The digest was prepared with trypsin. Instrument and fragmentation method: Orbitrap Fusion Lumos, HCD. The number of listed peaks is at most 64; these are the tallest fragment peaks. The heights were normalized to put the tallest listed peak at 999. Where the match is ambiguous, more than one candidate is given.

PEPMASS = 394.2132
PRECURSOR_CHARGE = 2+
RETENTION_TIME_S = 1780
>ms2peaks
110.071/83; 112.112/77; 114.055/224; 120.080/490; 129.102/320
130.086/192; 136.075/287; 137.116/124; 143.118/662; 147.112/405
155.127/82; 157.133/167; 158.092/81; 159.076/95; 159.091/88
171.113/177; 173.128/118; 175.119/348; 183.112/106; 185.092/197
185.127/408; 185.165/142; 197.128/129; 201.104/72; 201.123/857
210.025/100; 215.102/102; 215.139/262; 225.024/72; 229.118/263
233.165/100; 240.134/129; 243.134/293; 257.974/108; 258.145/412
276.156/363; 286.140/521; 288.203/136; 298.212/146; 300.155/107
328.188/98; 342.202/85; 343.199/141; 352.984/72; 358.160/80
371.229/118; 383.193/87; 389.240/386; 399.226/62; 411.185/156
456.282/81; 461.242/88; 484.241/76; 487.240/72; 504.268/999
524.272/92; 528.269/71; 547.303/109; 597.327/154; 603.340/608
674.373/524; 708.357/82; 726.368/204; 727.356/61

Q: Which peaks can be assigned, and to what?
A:
b1 114.055
y1-H2O 129.102
y1-NH3 130.086
y1 147.112
b2 185.092
y2-H2O 258.145
y2 276.156
int AVD 286.140
int VDL 328.188
int DLE 358.160
y3-H2O 371.229
y3 389.240
int AVDL 399.226
y4-NH3 487.240
y4 504.268
y5 603.340
y6 674.373

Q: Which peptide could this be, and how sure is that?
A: (+42.01)-AAVDLEK (prob. 99%)

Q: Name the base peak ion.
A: m/z 504.268 is y4: the last 4 residues (DLEK), charge 1+.

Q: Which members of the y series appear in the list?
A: y1, y2, y3, y4, y5 and y6.